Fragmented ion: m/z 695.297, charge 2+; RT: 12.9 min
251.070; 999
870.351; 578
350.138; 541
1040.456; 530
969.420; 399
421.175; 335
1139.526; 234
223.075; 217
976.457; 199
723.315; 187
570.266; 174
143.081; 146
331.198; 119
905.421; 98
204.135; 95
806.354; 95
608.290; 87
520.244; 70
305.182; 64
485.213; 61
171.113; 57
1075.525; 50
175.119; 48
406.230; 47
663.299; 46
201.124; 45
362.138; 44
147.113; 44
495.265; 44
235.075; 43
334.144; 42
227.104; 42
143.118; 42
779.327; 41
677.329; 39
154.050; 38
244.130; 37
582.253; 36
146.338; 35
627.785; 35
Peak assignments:
143.12 → int(VA-CO)
147.11 → y1
171.11 → int(VA)
204.14 → y2
223.08 → a2
251.07 → b2
305.18 → y3
334.14 → int(M[+31.9898]VA)
350.14 → b3
362.14 → int(VM[+15.9949]D)
406.23 → y4
421.18 → b4
485.21 → y9++
520.24 → b5
570.27 → y11++
608.29 → y6
663.30 → parent-CH4SO++
723.32 → y7
806.35 → y8-CH4SO
870.35 → y8
905.42 → y9-CH4SO
969.42 → y9
976.46 → y10-CH4SO
1040.46 → y10
1075.53 → y11-CH4SO
1139.53 → y11
Peptide call: SM[+31.9898]VAVM[+15.9949]DSDTTGK
ID confidence: probable, 85%
Chemical formula: C53H92N14O25S2 | Share of listed intensity explained: 88% | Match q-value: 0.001 | Protein: Calpain small subunit 1 (CAPNS1, P04632) | Residues: 146-158

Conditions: The sample analysed here came from Homo sapiens. The study compares the proteomes of primary human blood monocyte-derived macrophages with the macrophage-like cell line models THP-1 and BLaER1. Cells were left untreated or stimulated with IFN-gamma or IL-4 for 6, 24 or 48 hours and analysed by label-free proteomics alongside metabolic assays. These runs are primary macrophages from one donor, IFN-gamma-stimulated or untreated at 48 hours. The sample: material: PBMC-derived macrophages; treatment: untreated; time: 48 h; medium: RPMI-1640 with 5% human serum and M-CSF. The protease here was trypsin. Instrument: Orbitrap Exploris 480 (fragmentation by HCD).